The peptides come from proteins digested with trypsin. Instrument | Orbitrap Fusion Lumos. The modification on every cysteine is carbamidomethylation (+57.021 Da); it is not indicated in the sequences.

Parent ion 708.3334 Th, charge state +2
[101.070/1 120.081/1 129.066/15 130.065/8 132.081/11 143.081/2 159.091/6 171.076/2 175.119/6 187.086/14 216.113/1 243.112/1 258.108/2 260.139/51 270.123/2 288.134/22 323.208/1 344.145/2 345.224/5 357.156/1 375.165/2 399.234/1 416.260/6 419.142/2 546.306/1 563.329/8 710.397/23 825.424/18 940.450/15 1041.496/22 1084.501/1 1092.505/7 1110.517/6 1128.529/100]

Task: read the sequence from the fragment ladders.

Charge 2+ and m/z 708.3334 put the neutral mass of the precursor at 1414.652 Da.

y series, C-terminal residue first, counted from water plus a proton (19.018):
y1 175.119: +156.101 = R
y3 345.224: +170.105 = perhaps A + V, or G + L/I (order unknown)
y4 416.260: +71.036 = A
y5 563.329: +147.069 = F
y6 710.397: +147.068 = F
y7 825.424: +115.027 = D
y8 940.450: +115.026 = D
y9 1041.496: +101.046 = T
y10 1128.529: +87.033 = S
The gap from the last y ion to the whole peptide (MH+) is 287.13, which corresponds to perhaps M + R, or T + W (order unknown)

From a start of one proton (1.007), the b ions read from the N-terminal end:
b2 288.134: +287.127 = perhaps M + R, or T + W (order unknown)
b3 375.165: +87.031 = S

That gives [287.127]STDDFFA[170.105]R; these steps do not settle the rest.

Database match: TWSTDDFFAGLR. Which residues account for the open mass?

Gap 287.127 -> TW (287.127)
Gap 170.105 -> GL (170.106)
Its calculated mass is 1414.652 Da, and the precursor gives 1414.652.

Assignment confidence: 0.99
Explained peaks:
  101.070 int AG-CO
  120.081 immonium F
  129.066 int AG
  159.091 immonium W
  175.119 y1
  260.139 a2
  270.123 b2-H2O
  288.134 b2
  345.224 y3
  357.156 b3-H2O
  375.165 b3
  399.234 y4-NH3
  416.260 y4
  419.142 int STDD
  546.306 y5-NH3
  563.329 y5
  710.397 y6
  825.424 y7
  940.450 y8
  1041.496 y9
  1110.517 y10-H2O
  1128.529 y10